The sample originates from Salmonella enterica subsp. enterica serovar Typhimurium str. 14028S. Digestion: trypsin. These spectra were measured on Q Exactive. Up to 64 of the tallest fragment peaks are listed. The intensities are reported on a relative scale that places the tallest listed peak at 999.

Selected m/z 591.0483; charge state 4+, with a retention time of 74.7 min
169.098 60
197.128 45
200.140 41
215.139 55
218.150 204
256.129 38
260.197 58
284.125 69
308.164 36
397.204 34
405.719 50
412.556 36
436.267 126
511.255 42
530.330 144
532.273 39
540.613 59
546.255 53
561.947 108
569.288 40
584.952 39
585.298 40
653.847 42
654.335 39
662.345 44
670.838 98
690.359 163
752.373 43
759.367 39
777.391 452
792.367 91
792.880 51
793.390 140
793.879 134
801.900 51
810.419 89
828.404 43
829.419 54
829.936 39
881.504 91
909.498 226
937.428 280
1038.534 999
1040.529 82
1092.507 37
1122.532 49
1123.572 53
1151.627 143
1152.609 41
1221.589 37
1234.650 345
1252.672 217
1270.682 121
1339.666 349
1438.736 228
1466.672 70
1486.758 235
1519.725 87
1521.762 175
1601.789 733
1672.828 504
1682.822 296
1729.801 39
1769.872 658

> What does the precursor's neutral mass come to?
2360.164 Da, from (m/z − 1.00728) × 4.

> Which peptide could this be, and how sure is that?
KGIHPNYVEITATC[Carbamidomethyl]SC[Carbamidomethyl]GNVIK
Chance of being right: 99%

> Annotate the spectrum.
260.20 y_2, 530.33 y_5, 690.36 y_6, 777.39 y_7, 937.43 y_8, 436.27 b_4, 810.42 b_7, 405.72 b_7^2, 909.50 b_8, 1038.53 b_9, 1151.63 b_10, 1252.67 b_11, 662.35 b_12^2, 792.88 b_14^2, 759.37 y_7-18, 546.26 y_10-18^2, 169.10 b_2-17, 793.39 b_7-17, 397.20 b_7-17^2, 511.26 b_9-17^2, 1234.65 b_11-18, 653.85 b_12-17^2, 881.50 a_8, 197.13 IT-18 internal, 215.14 IT internal

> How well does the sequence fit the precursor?
Using the theoretical m/z of 591.0477, one obtains an error of +1.0 ppm.

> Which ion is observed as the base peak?
Ion b_9 is the peak at m/z 1038.534: the first 9 residues (KGIHPNYVE), charge 1+.